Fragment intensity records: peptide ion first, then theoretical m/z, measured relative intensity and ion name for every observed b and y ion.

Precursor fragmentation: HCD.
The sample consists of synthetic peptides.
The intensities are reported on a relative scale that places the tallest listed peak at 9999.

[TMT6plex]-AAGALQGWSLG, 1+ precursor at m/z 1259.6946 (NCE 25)
301.207;1400 b_1+
372.244;1800 b_2+
429.266;900 b_3+
500.303;3601 b_4+
613.387;6401 b_5+
647.315;500 y_6+
741.446;9301 b_6+
760.399;300 y_7+
798.467;4899 b_7+
888.457;400 y_9+
959.495;1000 y_10+
984.546;9999 b_8+
1071.578;6801 b_9+
1184.662;7099 b_10+

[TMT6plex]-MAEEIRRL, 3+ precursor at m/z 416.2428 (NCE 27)
222.656;1500 y_3++
279.198;9999 y_4++
288.203;300 y_2+
343.719;2199 y_5++
361.211;500 b_1+
432.248;1500 b_2+
443.759;200 y_7++
480.263;200 b_6++
561.290;2300 b_3+
690.333;3798 b_4+

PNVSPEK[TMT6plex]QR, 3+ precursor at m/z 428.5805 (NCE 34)
175.119;3601 y_1+
212.103;5600 b_2+
303.178;300 y_2+
311.171;600 b_3+
330.721;2500 y_3++
395.243;900 y_4++
398.203;100 b_4+
443.769;8998 y_5++
487.285;8197 y_6++
536.819;6298 y_7++
593.841;9999 y_8++
660.435;300 y_3+
789.478;200 y_4+
886.531;1899 y_5+
973.563;1800 y_6+

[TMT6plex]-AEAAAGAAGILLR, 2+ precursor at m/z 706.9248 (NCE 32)
175.119;9999 y_1+
288.203;700 y_2+
301.207;6401 b_1+
401.287;900 y_3+
430.250;9301 b_2+
501.287;5297 b_3+
571.393;900 y_5+
572.324;5600 b_4+
642.430;1000 y_6+
643.361;4099 b_5+
700.383;2600 b_6+
713.467;700 y_7+
770.488;5000 y_8+
771.420;3000 b_7+
841.525;5898 y_9+
842.457;2900 b_8+
899.478;9999 b_9+
912.562;5898 y_10+
983.600;8798 y_11+
1012.562;5698 b_10+
1112.642;7699 y_12+
1125.646;4699 b_11+
1238.731;3200 b_12+

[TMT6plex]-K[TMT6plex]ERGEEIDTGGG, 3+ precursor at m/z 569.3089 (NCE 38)
133.061;2900 y_2+
190.082;1300 y_3+
291.130;300 y_4+
436.790;300 b_3++
529.822;800 b_5++
594.343;3899 b_6++
650.885;1200 b_7++
708.398;9999 b_8++
758.922;1000 b_9++
787.433;1999 b_10++

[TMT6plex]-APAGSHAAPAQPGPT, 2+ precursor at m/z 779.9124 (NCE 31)
217.118;3899 y_2+
274.140;1700 y_3+
301.207;800 b_1+
371.193;9999 y_4+
411.227;1700 b_7++
446.746;4099 b_8++
469.297;100 b_3+
495.272;400 b_9++
499.251;300 y_5+
526.319;100 b_4+
530.790;1400 b_10++
594.820;3401 b_11++
613.351;400 b_5+
643.346;100 b_12++
667.341;800 y_7+
671.857;800 b_13++
738.378;200 y_8+
750.410;700 b_6+
821.447;1300 b_7+
892.484;3000 b_8+
1060.574;500 b_10+
1188.632;2400 b_11+